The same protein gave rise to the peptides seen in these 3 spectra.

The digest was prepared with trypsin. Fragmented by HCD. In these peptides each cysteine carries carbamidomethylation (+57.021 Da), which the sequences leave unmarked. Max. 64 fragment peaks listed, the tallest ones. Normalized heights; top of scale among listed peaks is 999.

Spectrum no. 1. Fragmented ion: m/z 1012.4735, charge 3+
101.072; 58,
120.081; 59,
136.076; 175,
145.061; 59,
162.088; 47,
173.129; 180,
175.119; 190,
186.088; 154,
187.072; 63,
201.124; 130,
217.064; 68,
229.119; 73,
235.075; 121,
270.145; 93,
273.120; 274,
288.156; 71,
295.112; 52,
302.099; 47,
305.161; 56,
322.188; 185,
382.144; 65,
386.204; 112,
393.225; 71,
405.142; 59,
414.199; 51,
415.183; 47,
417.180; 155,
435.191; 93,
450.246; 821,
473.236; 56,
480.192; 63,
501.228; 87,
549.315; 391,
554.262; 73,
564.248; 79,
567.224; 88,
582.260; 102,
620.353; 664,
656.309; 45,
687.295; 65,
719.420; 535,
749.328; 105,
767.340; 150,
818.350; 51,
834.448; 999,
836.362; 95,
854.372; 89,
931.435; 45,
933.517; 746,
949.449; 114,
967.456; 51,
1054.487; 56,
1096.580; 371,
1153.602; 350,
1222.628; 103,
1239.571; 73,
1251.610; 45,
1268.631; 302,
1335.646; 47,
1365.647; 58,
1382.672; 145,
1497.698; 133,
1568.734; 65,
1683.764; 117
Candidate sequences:
1. SLSM(+15.99)FGQSISGQIDADNN(+0.98)GYVDVAVGAFR - 98%
Labelled peaks:
- y_1+, 175.119
- y_2+, 322.188
- y_3+, 393.225
- y_4+, 450.246
- y_5+, 549.315
- y_6+, 620.353
- y_7+, 719.420
- y_8+, 834.448
- y_9+, 933.517
- y_10+, 1096.580
- y_11+, 1153.602
- y_12+, 1268.631
- y_13+, 1382.672
- y_14+, 1497.698
- y_15+, 1568.734
- y_16+, 1683.764
- b_2+, 201.124
- b_3+, 288.156
- b_4+, 435.191
- b_5+, 582.260
- b_7+, 767.340
- b_8+, 854.372
- b_9+, 967.456
- b_10+, 1054.487
- b_12+, 1239.571
- y_2-NH3+, 305.161
- y_12-NH3+, 1251.610
- y_13-NH3+, 1365.647
- b_3-H2O+, 270.145
- b_4-H2O+, 417.180
- b_5-H2O+, 564.248
- b_7-H2O+, 749.328
- b_8-H2O+, 836.362
- b_9-H2O+, 949.449
- a_2+, 173.129
- a_5+, 554.262
- int SG, 145.061
- int GQ, 186.088
- int DA, 187.072
- int SM(+15.99)-H2O, 217.064
- int ID, 229.119
- int SM(+15.99), 235.075
- int GQS, 273.120
- int M(+15.99)F, 295.112
- int DAD, 302.099
- int SM(+15.99)F, 382.144
- int GQSI, 386.204
- int GQID, 414.199
- int IDAD, 415.183
- int M(+15.99)FGQ, 480.192
- immonium Q, 101.072
- immonium F, 120.081
- immonium Y, 136.076

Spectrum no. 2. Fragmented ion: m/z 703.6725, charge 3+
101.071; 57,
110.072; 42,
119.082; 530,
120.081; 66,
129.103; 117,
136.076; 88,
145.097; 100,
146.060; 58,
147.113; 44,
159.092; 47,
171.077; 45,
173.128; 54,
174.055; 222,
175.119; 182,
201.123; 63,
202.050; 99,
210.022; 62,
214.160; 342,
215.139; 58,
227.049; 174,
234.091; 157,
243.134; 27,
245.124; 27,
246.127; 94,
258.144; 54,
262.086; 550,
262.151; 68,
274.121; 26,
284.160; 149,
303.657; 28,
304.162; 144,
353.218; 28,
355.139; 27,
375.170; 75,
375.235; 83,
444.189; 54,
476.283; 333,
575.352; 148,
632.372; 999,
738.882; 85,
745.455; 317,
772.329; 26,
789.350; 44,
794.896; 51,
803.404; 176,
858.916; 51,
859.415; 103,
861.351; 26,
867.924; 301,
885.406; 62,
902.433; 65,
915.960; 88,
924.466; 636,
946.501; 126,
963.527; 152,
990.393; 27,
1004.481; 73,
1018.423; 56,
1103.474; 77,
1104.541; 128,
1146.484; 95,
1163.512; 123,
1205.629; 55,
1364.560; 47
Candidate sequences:
1. TCLEERDNQW(+31.99)LGVTLSR - 90%
Labelled peaks:
- y_1+, 175.119
- y_2+, 262.151
- y_3+, 375.235
- y_4+, 476.283
- y_5+, 575.352
- y_6+, 632.372
- y_7+, 745.455
- y_8+, 963.527
- y_10+, 1205.629
- y_12++, 738.882
- y_13++, 803.404
- y_14++, 867.924
- y_15++, 924.466
- y_16++, 1004.481
- b_2+, 262.086
- b_3+, 375.170
- b_6+, 789.350
- b_8+, 1018.423
- b_9+, 1146.484
- b_10+, 1364.560
- y_2-NH3+, 245.124
- y_8-NH3+, 946.501
- y_13-NH3++, 794.896
- y_14-H2O++, 858.916
- y_14-NH3++, 859.415
- y_15-NH3++, 915.960
- b_6-NH3+, 772.329
- a_2+, 234.091
- int VT-CO, 173.128
- int VT, 201.123
- int TL, 215.139
- int LE, 243.134
- int CL-CO, 246.127
- int GVT, 258.144
- int CL, 274.121
- immonium Q, 101.071
- immonium W, 159.092

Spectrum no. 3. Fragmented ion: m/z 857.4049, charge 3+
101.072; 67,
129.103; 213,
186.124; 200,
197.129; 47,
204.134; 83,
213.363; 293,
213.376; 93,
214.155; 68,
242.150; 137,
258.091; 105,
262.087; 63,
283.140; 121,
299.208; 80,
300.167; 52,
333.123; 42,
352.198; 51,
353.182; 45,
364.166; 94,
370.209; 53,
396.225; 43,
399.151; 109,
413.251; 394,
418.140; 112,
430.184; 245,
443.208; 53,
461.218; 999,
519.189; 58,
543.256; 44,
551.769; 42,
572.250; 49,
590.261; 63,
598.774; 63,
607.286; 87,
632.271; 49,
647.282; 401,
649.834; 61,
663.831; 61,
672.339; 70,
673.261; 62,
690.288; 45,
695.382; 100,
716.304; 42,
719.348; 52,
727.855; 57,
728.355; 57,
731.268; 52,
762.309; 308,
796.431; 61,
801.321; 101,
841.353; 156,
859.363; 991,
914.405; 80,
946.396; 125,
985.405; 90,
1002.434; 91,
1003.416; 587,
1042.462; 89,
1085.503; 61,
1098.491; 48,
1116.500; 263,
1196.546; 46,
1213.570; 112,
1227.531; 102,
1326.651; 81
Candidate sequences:
1. IGKNPGQTCEQLQLGSPN(+0.98)GEPCGK - 99%
Labelled peaks:
- y_2+, 204.134
- y_3+, 364.166
- y_4+, 461.218
- y_5+, 590.261
- y_6+, 647.282
- y_7+, 762.309
- y_8+, 859.363
- y_8++, 430.184
- y_9+, 946.396
- y_10+, 1003.416
- y_11+, 1116.500
- b_3+, 299.208
- b_4+, 413.251
- b_7+, 695.382
- b_8+, 796.431
- b_10+, 1085.503
- b_10++, 543.256
- b_11+, 1213.570
- b_11++, 607.286
- b_12+, 1326.651
- b_12++, 663.831
- b_13++, 727.855
- y_1-H2O+, 129.103
- y_2-H2O+, 186.124
- y_4-H2O+, 443.208
- y_5-H2O+, 572.250
- y_8-H2O+, 841.353
- y_10-H2O+, 985.405
- y_11-H2O+, 1098.491
- y_12-NH3+, 1227.531
- b_4-NH3+, 396.225
- b_11-NH3+, 1196.546
- b_11-NH3++, 598.774
- b_13-NH3++, 719.348
- int QL-CO, 214.155
- int QL, 242.150
- int PC, 258.091
- int TC, 262.087
- int PGQ, 283.140
- int GKN, 300.167
- int QLQ, 370.209
- int PN(+0.98)GE, 399.151
- int CEQ, 418.140
- int QTCE, 519.189
- int PGQTCE, 673.261
- immonium Q, 101.072
- b_13++ 13C, 728.355

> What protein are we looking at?
Integrin alpha-4 (ITGA4, P13612, Homo sapiens).

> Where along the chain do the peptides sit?
IGKNPGQTCEQLQLGSPNGEPCGK (93-116), TCLEERDNQWLGVTLSR (117-133), SLSMFGQSISGQIDADNNGYVDVAVGAFR (426-454).

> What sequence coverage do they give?
Coverage = 70/1032 residues = 7%.